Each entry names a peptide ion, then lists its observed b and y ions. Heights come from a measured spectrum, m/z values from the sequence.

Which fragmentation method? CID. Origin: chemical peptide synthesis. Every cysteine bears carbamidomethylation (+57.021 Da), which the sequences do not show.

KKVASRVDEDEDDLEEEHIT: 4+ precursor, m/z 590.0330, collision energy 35
	214.155 : 1 b4²⁺
	224.150 : 1 b6³⁺
	233.150 : 1 y2
	250.129 : 1 y4²⁺
	257.173 : 1 b7³⁺
	257.197 : 1 b2
	257.671 : 1 b5²⁺
	295.515 : 1 b8³⁺
	314.650 : 3 y5²⁺
	335.722 : 1 b6²⁺
	338.529 : 1 b9³⁺
	356.266 : 1 b3
	370.208 : 13 y3
	379.172 : 7 y6²⁺
	419.886 : 2 b11³⁺
	435.714 : 7 y7²⁺
	442.769 : 2 b8²⁺
	458.228 : 5 b12³⁺
	493.227 : 2 y8²⁺
	496.571 : 25 b13³⁺
	499.251 : 18 y4
	507.291 : 2 b9²⁺
	534.265 : 33 b14³⁺
	550.741 : 4 y9²⁺
	564.804 : 3 b10²⁺
	628.294 : 49 y5
	629.325 : 21 b11²⁺
	644.276 : 1 y16³⁺
	663.308 : 19 b17³⁺
	670.436 : 1 b6
	686.839 : 9 b12²⁺
	700.978 : 1 y18³⁺
	744.352 : 100 b13²⁺
	746.689 : 38 b19³⁺
	757.336 : 46 y6
	769.504 : 1 b7
	794.810 : 1 y13²⁺
	800.894 : 51 b14²⁺
	865.416 : 15 b15²⁺
	870.420 : 3 y7
	884.531 : 1 b8
	922.395 : 1 y15²⁺
	985.447 : 1 y8
	994.458 : 1 b17²⁺
	1001.430 : 1 y17²⁺
	1013.574 : 1 b9
	1100.474 : 1 y9

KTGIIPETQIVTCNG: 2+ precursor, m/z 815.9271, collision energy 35
	230.150 : 1 b2
	287.171 : 1 b3
	350.113 : 5 y3
	370.221 : 1 b7²⁺
	400.255 : 5 b4
	451.161 : 17 y4
	513.340 : 63 b5
	541.316 : 2 b10²⁺
	550.229 : 8 y5
	610.392 : 3 b6
	641.374 : 1 b12²⁺
	663.313 : 7 y6
	721.390 : 6 b13²⁺
	739.435 : 6 b7
	778.411 : 17 b14²⁺
	791.372 : 5 y7
	840.483 : 4 b8
	892.419 : 3 y8
	968.541 : 7 b9
	1021.462 : 1 y9
	1081.625 : 16 b10
	1118.515 : 100 y10
	1180.694 : 47 b11
	1231.599 : 9 y11
	1281.741 : 11 b12
	1344.683 : 1 y12
	1401.704 : 1 y13
	1441.772 : 2 b13

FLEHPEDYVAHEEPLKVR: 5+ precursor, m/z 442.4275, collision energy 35
	134.766 : 1 y3³⁺
	172.460 : 1 y4³⁺
	175.119 : 1 y1
	258.187 : 1 y4²⁺
	261.160 : 8 b2
	264.134 : 1 b4²⁺
	274.187 : 2 y2
	306.713 : 10 y5²⁺
	336.526 : 5 y8³⁺
	360.205 : 4 y9³⁺
	371.235 : 1 y6²⁺
	377.182 : 1 b6²⁺
	390.202 : 1 b3
	393.228 : 2 y10³⁺
	402.282 : 3 y3
	434.695 : 2 b7²⁺
	435.756 : 1 y7²⁺
	446.875 : 1 b11³⁺
	447.582 : 7 y11³⁺
	485.925 : 3 y12³⁺
	489.889 : 1 b12³⁺
	504.285 : 5 y8²⁺
	515.366 : 2 y4
	516.227 : 100 b8²⁺
	527.261 : 8 b4
	532.904 : 6 b13³⁺
	539.804 : 12 y9²⁺
	561.290 : 71 y14³⁺
	565.255 : 2 b14³⁺
	565.761 : 1 b9²⁺
	589.338 : 2 y10²⁺
	601.280 : 1 b10²⁺
	602.949 : 1 b15³⁺
	606.976 : 6 y15³⁺
	612.419 : 1 y5
	624.314 : 1 b5
	645.648 : 1 b16³⁺
	649.990 : 1 y16³⁺
	670.870 : 1 y11²⁺
	678.670 : 1 b17³⁺
	687.685 : 1 y17³⁺
	728.383 : 2 y12²⁺
	734.331 : 1 b12²⁺
	741.462 : 1 y6
	753.357 : 1 b6
	792.904 : 1 y13²⁺
	798.852 : 1 b13²⁺
	847.378 : 1 b14²⁺
	868.384 : 1 b7
	870.504 : 1 y7
	974.482 : 1 y16²⁺
	1017.502 : 1 b17²⁺
	1031.447 : 1 b8
	1078.600 : 1 y9
	1130.515 : 1 b9
	1338.611 : 1 b11

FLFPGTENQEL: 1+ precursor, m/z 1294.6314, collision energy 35
	389.203 : 1 y3
	408.228 : 1 b3
	503.246 : 1 y4
	505.281 : 1 b4
	562.302 : 1 b5
	632.289 : 1 y5
	663.350 : 1 b6
	733.336 : 1 y6
	790.358 : 1 y7
	792.393 : 3 b7
	887.411 : 100 y8
	906.436 : 2 b8
	1034.479 : 54 y9
	1034.494 : 54 b9
	1147.563 : 1 y10
	1163.537 : 15 b10

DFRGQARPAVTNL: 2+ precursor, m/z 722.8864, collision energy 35
	246.145 : 1 y2
	263.103 : 1 b2
	338.164 : 1 b6²⁺
	347.193 : 1 y3
	416.215 : 1 b7²⁺
	419.204 : 1 b3
	421.248 : 1 y8²⁺
	446.261 : 1 y4
	476.225 : 1 b4
	485.277 : 1 y9²⁺
	500.260 : 1 b9²⁺
	517.298 : 1 y5
	549.794 : 1 b10²⁺
	591.839 : 2 y11²⁺
	600.318 : 3 b11²⁺
	604.284 : 1 b5
	614.351 : 2 y6
	665.373 : 100 y12²⁺
	675.321 : 1 b6
	770.452 : 1 y7
	831.422 : 1 b7
	841.489 : 1 y8
	928.475 : 1 b8
	969.548 : 1 y9
	999.512 : 1 b9
	1026.569 : 4 y10
	1098.580 : 1 b10
	1182.670 : 1 y11
	1199.628 : 1 b11

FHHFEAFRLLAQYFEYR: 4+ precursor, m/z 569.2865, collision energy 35
	169.595 : 1 y2²⁺
	175.119 : 1 y1
	190.425 : 1 b4³⁺
	211.600 : 1 b3²⁺
	233.440 : 1 b5³⁺
	234.116 : 1 y3²⁺
	257.119 : 1 b6³⁺
	285.135 : 5 b2
	307.650 : 11 y4²⁺
	338.182 : 22 y2
	349.656 : 7 b5²⁺
	358.175 : 1 b8³⁺
	385.174 : 2 b6²⁺
	389.182 : 11 y5²⁺
	395.870 : 1 b9³⁺
	422.194 : 4 b3
	433.565 : 6 b10³⁺
	453.211 : 2 y6²⁺
	453.579 : 2 y10³⁺
	457.244 : 10 b11³⁺
	458.709 : 1 b7²⁺
	467.225 : 33 y3
	488.730 : 1 y7²⁺
	499.930 : 62 b12³⁺
	526.281 : 1 y12³⁺
	536.759 : 4 b8²⁺
	545.272 : 6 y8²⁺
	554.284 : 6 b13³⁺
	569.262 : 1 b4
	569.295 : 1 y13³⁺
	593.301 : 3 b9²⁺
	601.814 : 1 y9²⁺
	603.307 : 1 b14³⁺
	614.293 : 46 y4
	649.843 : 8 b10²⁺
	679.864 : 1 y10²⁺
	685.362 : 43 b11²⁺
	698.305 : 1 b5
	700.676 : 1 b16³⁺
	749.391 : 100 b12²⁺
	753.399 : 3 y11²⁺
	769.342 : 1 b6
	777.357 : 28 y5
	788.917 : 9 y12²⁺
	830.923 : 41 b13²⁺
	853.438 : 1 y13²⁺
	904.457 : 2 b14²⁺
	905.415 : 2 y6
	916.410 : 1 b7
	926.973 : 1 y14²⁺
	968.978 : 1 b15²⁺
	976.452 : 1 y7
	995.502 : 1 y15²⁺
	1050.510 : 1 b16²⁺
	1072.511 : 1 b8
	1089.536 : 1 y8
	1185.595 : 1 b9
	1202.620 : 1 y9
	1298.679 : 1 b10
	1369.716 : 1 b11
	1497.775 : 1 b12

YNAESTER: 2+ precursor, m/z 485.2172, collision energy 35
	175.119 : 8 y1
	246.624 : 1 y4²⁺
	278.114 : 52 b2
	304.162 : 4 y2
	311.146 : 1 y5²⁺
	346.664 : 1 y6²⁺
	349.151 : 18 b3
	403.686 : 2 y7²⁺
	405.209 : 9 y3
	478.193 : 8 b4
	492.241 : 32 y4
	565.225 : 3 b5
	621.284 : 34 y5
	666.273 : 1 b6
	692.321 : 100 y6
	795.316 : 8 b7
	806.364 : 9 y7

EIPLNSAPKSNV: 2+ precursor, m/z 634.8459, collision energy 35
	232.129 : 1 y2
	243.134 : 2 b2
	308.177 : 1 y6²⁺
	319.161 : 1 y3
	340.187 : 1 b3
	408.714 : 1 y8²⁺
	447.256 : 1 y4
	453.271 : 1 b4
	465.256 : 1 y9²⁺
	475.769 : 1 b9²⁺
	513.783 : 100 y10²⁺
	519.285 : 1 b10²⁺
	544.309 : 14 y5
	567.314 : 3 b5
	570.325 : 1 y11²⁺
	576.306 : 2 b11²⁺
	615.346 : 4 y6
	654.346 : 1 b6
	702.378 : 5 y7
	725.383 : 3 b7
	816.421 : 4 y8
	822.436 : 1 b8
	929.505 : 1 y9
	950.531 : 1 b9
	1026.558 : 9 y10
	1037.563 : 1 b10
	1139.642 : 1 y11
	1151.605 : 1 b11

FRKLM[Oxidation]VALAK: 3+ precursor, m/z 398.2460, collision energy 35
	147.113 : 40 y1
	216.640 : 3 b3²⁺
	218.150 : 16 y2
	251.173 : 2 y5²⁺
	273.182 : 10 b4²⁺
	304.177 : 11 b2
	324.691 : 1 y6²⁺
	331.234 : 17 y3
	346.699 : 6 b5²⁺
	381.233 : 13 y7²⁺
	402.271 : 13 y4
	431.752 : 84 b7²⁺
	432.272 : 84 b3
	488.294 : 71 b8²⁺
	501.340 : 90 y5
	523.331 : 1 y9²⁺
	523.813 : 100 b9²⁺
	545.356 : 14 b4
	648.375 : 6 y6
	692.391 : 6 b5
	761.459 : 1 y7
	791.460 : 7 b6
	862.497 : 15 b7
	889.554 : 1 y8
	975.581 : 1 b8

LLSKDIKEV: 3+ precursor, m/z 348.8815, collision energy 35
	118.086 : 1 y1
	188.116 : 1 y3²⁺
	221.655 : 1 b4²⁺
	227.175 : 11 b2
	244.658 : 1 y4²⁺
	247.129 : 1 y2
	279.168 : 1 b5²⁺
	302.171 : 1 y5²⁺
	314.207 : 1 b3
	335.710 : 3 b6²⁺
	366.219 : 1 y6²⁺
	375.224 : 2 y3
	399.758 : 1 b7²⁺
	409.735 : 100 y7²⁺
	442.302 : 1 b4
	464.279 : 7 b8²⁺
	466.277 : 53 y8²⁺
	488.308 : 2 y4
	557.329 : 1 b5
	603.335 : 2 y5
	670.413 : 1 b6
	731.430 : 1 y6
	798.508 : 1 b7
	818.462 : 1 y7

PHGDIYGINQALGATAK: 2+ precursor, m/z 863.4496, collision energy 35
	292.140 : 5 b3
	319.198 : 11 y3
	380.222 : 1 y8²⁺
	390.235 : 8 y4
	407.167 : 19 b4
	437.243 : 1 y9²⁺
	447.256 : 27 y5
	484.235 : 1 b9²⁺
	520.251 : 32 b5
	522.296 : 1 y11²⁺
	548.265 : 1 b10²⁺
	560.340 : 17 y6
	583.783 : 2 b11²⁺
	603.828 : 2 y12²⁺
	631.377 : 22 y7
	660.370 : 5 y13²⁺
	668.836 : 4 b13²⁺
	683.315 : 57 b6
	704.354 : 4 b14²⁺
	740.336 : 15 b7
	746.394 : 19 y15²⁺
	754.878 : 11 b15²⁺
	759.436 : 8 y8
	790.397 : 8 b16²⁺
	814.923 : 86 y16²⁺
	853.420 : 33 b8
	873.479 : 58 y9
	967.463 : 10 b9
	986.563 : 21 y10
	1043.584 : 95 y11
	1095.522 : 12 b10
	1166.559 : 16 b11
	1206.648 : 100 y12
	1279.643 : 31 b12
	1319.732 : 42 y13
	1336.664 : 4 b13
	1407.702 : 17 b14
	1434.759 : 12 y14
	1491.780 : 95 y15
	1508.749 : 4 b15
	1579.786 : 1 b16

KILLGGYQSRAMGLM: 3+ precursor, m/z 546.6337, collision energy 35
	178.139 : 1 b3²⁺
	242.186 : 1 b2
	263.142 : 1 y2
	263.192 : 1 b5²⁺
	320.164 : 3 y3
	355.270 : 1 b3
	373.234 : 1 b7²⁺
	383.191 : 1 y7²⁺
	437.263 : 1 b8²⁺
	447.220 : 1 y8²⁺
	451.204 : 1 y4
	468.354 : 1 b4
	480.779 : 1 b9²⁺
	522.241 : 2 y5
	525.376 : 1 b5
	528.752 : 1 y9²⁺
	557.263 : 1 y10²⁺
	558.830 : 2 b10²⁺
	582.397 : 1 b6
	585.773 : 1 y11²⁺
	594.348 : 4 b11²⁺
	642.315 : 1 y12²⁺
	659.869 : 13 b12²⁺
	678.343 : 1 y6
	688.379 : 15 b13²⁺
	698.857 : 1 y13²⁺
	744.921 : 100 b14²⁺
	745.461 : 100 b7
	755.399 : 1 y14²⁺
	765.375 : 2 y7
	873.519 : 1 b8
	893.433 : 1 y8
	960.551 : 1 b9

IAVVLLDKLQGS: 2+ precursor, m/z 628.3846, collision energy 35
	185.128 : 2 b2
	284.197 : 11 b3
	291.130 : 8 y3
	380.714 : 1 y7²⁺
	383.265 : 20 b4
	404.214 : 3 y4
	426.781 : 4 b8²⁺
	437.256 : 1 y8²⁺
	483.323 : 16 b9²⁺
	486.790 : 1 y9²⁺
	496.349 : 33 b5
	532.309 : 9 y5
	536.324 : 5 y10²⁺
	547.353 : 100 b10²⁺
	571.843 : 1 y11²⁺
	575.863 : 28 b11²⁺
	609.433 : 35 b6
	647.336 : 37 y6
	724.460 : 10 b7
	760.420 : 43 y7
	852.555 : 18 b8
	873.504 : 29 y8
	965.639 : 39 b9
	972.572 : 12 y9
	1071.641 : 4 y10
	1093.698 : 24 b10
	1142.678 : 1 y11
	1150.719 : 1 b11

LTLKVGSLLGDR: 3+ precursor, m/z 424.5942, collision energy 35
	174.087 : 1 y3²⁺
	175.119 : 3 y1
	215.139 : 24 b2
	230.629 : 14 y4²⁺
	278.197 : 1 b5²⁺
	287.171 : 3 y5²⁺
	290.146 : 3 y2
	306.708 : 1 b6²⁺
	328.223 : 1 b3
	330.687 : 1 y6²⁺
	347.167 : 83 y3
	350.224 : 1 b7²⁺
	359.198 : 1 y7²⁺
	406.766 : 17 b8²⁺
	408.732 : 1 y8²⁺
	456.318 : 2 b4
	460.251 : 30 y4
	463.308 : 26 b9²⁺
	472.780 : 9 y9²⁺
	491.818 : 1 b10²⁺
	529.322 : 100 y10²⁺
	549.332 : 2 b11²⁺
	555.386 : 1 b5
	573.336 : 2 y5
	579.846 : 24 y11²⁺
	612.408 : 1 b6
	660.367 : 1 y6
	699.440 : 7 b7
	717.389 : 1 y7
	812.524 : 28 b8
	816.457 : 1 y8